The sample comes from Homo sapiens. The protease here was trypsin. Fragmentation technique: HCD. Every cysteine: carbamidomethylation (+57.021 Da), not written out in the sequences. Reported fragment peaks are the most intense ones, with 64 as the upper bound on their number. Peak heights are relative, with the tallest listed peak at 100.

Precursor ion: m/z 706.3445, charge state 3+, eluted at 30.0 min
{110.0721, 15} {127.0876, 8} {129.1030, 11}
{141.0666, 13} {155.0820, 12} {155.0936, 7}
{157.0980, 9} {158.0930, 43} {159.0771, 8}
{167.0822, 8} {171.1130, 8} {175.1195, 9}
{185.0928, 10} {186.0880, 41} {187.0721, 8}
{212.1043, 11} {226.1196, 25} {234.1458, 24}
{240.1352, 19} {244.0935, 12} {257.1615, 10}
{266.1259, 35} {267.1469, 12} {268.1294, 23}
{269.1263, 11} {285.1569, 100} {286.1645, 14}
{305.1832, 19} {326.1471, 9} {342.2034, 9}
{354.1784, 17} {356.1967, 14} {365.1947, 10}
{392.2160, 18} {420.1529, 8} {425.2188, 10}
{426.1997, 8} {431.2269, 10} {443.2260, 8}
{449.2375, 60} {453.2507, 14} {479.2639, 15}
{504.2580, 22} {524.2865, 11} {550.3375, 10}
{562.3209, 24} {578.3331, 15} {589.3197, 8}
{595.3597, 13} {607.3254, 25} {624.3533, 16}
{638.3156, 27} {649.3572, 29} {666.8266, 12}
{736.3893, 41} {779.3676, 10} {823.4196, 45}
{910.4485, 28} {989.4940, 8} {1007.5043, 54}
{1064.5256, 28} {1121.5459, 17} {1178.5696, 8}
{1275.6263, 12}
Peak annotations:
127.0876	internal-GP-CO
129.1030	y(1)-H2O+
141.0666	internal-AS-H2O
155.0820	internal-GP
157.0980	internal-PS-CO
158.0930	a(2)+
159.0771	internal-AS
167.0822	internal-PS-H2O
171.1130	internal-AV
185.0928	internal-PS
186.0880	b(2)+
212.1043	internal-GPG
234.1458	y(2)+
244.0935	internal-QN[Deamidated]
257.1615	a(3)+
267.1469	b(3)-H2O+
268.1294	b(3)-NH3+
269.1263	internal-GPGG
285.1569	b(3)+
305.1832	y(3)+
356.1967	b(4)+
392.2160	y(4)+
425.2188	b(5)-H2O+
426.1997	b(5)-NH3+
431.2269	y(5)-H2O+
443.2260	b(5)+
449.2375	y(5)+
504.2580	y(11)++
524.2865	b(6)-H2O+
562.3209	y(6)+
638.3156	y(15)++
649.3572	y(7)+
666.8266	y(16)++
736.3893	y(8)+
779.3676	y(18)-H2O++
823.4196	y(9)+
910.4485	y(10)+
989.4940	y(11)-H2O+
1007.5043	y(11)+
1064.5256	y(12)+
1121.5459	y(13)+
1178.5696	y(14)+
1275.6263	y(15)+
Candidates, best first:
#1 NAVASVQN[Deamidated]GPGGGPSSSSIGSASK 85%
#2 NAVASVQ[Deamidated]NGPGGGPSSSSIGSASK 15%
Calculated monoisotopic mass: 2116.0033 Da | Matched intensity: 75% | Protein match: THO complex subunit 2 (THOC2, Q8NI27) | Position in protein: 1195-1218 | Neutral mass: 2116.012 Da